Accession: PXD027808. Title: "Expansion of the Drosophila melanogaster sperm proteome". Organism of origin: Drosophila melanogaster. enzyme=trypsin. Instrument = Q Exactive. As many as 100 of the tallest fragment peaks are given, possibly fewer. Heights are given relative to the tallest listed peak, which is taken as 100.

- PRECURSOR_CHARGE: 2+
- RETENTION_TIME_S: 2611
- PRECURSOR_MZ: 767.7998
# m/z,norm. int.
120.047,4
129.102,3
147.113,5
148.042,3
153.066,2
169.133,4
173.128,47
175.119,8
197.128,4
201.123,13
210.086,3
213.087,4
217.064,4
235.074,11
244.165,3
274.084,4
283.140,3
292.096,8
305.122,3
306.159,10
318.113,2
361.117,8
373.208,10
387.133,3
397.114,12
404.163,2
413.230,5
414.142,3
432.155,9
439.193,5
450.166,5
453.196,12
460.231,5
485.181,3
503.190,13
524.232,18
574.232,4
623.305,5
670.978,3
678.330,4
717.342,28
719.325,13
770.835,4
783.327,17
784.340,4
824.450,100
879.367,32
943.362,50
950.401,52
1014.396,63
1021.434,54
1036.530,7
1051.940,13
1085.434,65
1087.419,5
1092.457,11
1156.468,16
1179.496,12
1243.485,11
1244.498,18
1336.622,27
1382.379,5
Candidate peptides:
* GSM[+15.9949]SAAAC[+57.0215]C[+57.0215]VAM[+15.9949]MR (prob. 90%)
* GSM[+15.9949]SAAAC[+57.0215]C[+57.0215]VAMM[+15.9949]R (prob. 10%)
The doubt is over which residue is modified.
Mods: oxidation on M3, carbamidomethylation on C8, carbamidomethylation on C9 and oxidation on M12
Chemical formula: C56H99N19O21S5
Bond coverage: 11 of 13
Precursor neutral mass: 1533.585 Da
Order not fixed by the main ion series: G1-M3
What each peak is (top candidate): 175.119 is y1+; 306.159 is y2+; 453.196 is y3+; 524.232 is y4+; 623.305 is y5+; 783.327 is y6+; 943.362 is y7+; 1014.396 is y8+; 1085.434 is y9+; 1156.468 is y10+; 1243.485 is y11+; 292.096 is b3+; 450.166 is b5+; 460.231 is y4-CH4SO+; 879.367 is y7-CH4SO+; 950.401 is y8-CH4SO+; 1021.434 is y9-CH4SO+; 274.084 is b3-H2O+; 361.117 is b4-H2O+; 432.155 is b5-H2O+; 503.190 is b6-H2O+; 574.232 is b7-H2O+